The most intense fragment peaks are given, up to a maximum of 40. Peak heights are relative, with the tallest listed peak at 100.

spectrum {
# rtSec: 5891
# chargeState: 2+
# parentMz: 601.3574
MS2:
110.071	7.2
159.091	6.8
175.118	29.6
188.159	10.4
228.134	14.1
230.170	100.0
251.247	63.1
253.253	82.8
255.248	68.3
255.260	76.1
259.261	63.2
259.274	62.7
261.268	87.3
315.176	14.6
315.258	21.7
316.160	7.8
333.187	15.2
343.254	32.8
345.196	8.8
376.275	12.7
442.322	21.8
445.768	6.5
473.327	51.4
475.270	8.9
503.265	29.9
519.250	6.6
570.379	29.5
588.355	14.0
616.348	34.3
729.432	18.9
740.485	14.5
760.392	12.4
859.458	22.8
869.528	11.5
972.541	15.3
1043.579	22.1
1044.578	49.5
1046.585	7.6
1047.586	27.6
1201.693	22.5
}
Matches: {"(tmt)-LVQLGESAR": "almost certain"}
Modifications: a TMT 6/10/11-plex tag on the N-terminus
Chemical formula: C49[13C]4H93N14[15N]O16
Precursor error: -2.2 ppm
Matched intensity: 28%
Bond coverage: 7 of 8
Measured neutral mass: 1200.700 Da
Stretches of unproven order: S7-A8
Identified fragments: 175.118 y1 | 230.170 tag ion | 315.176 y3-H2O | 315.258 a1 | 316.160 y3-NH3 | 333.187 y3 | 343.254 b1 | 442.322 b2 | 519.250 y5 | 570.379 b3 | 740.485 b5 | 760.392 y7 | 859.458 y8 | 869.528 b6

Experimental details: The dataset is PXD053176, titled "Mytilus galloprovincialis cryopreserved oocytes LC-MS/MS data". Organism: Mytilus galloprovincialis. Sample details: material: oocytes; multiplexed conditions: seawater control, DMSO 1.5 M, ethylene glycol 1.5 M, each cryoprotectant with flash freezing or monitored slow freezing; fraction: 5. The digesting enzyme was trypsin. Instrument: LTQ Orbitrap Elite.